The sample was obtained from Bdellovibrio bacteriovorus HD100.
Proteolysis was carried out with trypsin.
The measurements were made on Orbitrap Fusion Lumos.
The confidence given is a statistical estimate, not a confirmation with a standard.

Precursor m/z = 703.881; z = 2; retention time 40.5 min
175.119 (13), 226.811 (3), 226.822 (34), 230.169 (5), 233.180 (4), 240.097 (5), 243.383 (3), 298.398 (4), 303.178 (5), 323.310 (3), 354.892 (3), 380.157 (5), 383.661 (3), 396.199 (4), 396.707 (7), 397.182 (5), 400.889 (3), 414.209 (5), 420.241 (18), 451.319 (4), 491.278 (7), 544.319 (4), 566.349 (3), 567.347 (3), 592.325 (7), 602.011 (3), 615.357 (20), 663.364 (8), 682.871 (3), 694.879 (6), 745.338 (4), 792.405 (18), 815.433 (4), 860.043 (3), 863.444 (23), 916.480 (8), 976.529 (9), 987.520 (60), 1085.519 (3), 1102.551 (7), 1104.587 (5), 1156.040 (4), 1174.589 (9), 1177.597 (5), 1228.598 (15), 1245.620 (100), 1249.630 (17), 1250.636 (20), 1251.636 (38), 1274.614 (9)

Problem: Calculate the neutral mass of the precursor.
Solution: The value is 1405.747 Da, the product of (m/z − 1.00728) and 2.

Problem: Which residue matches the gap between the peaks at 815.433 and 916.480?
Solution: Gap of 101.047 observed, consistent with residue mass 101.048 for threonine (T).

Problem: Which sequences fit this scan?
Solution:
1. (tmtpro)-DATAEALQQR (prob. 0.99)

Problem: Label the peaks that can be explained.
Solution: 175.119 (y1) | 303.178 (y2) | 414.209 (y3-NH3) | 420.241 (b1) | 491.278 (b2) | 544.319 (y4) | 592.325 (b3) | 615.357 (y5) | 663.364 (b4) | 694.879 (p-H2O 2+) | 792.405 (b5) | 815.433 (y7) | 863.444 (b6) | 916.480 (y8) | 976.529 (b7) | 987.520 (y9) | 1104.587 (b8)

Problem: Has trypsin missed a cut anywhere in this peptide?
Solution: No missed cleavages.

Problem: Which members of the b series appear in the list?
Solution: b1, b2, b3, b4, b5, b6, b7 and b8.

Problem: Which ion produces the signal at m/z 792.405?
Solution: The identity of the m/z 792.405 peak is b5: the first 5 residues (DATAE), charge 1+.

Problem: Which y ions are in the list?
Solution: y1, y2, y4, y5, y7, y8 and y9.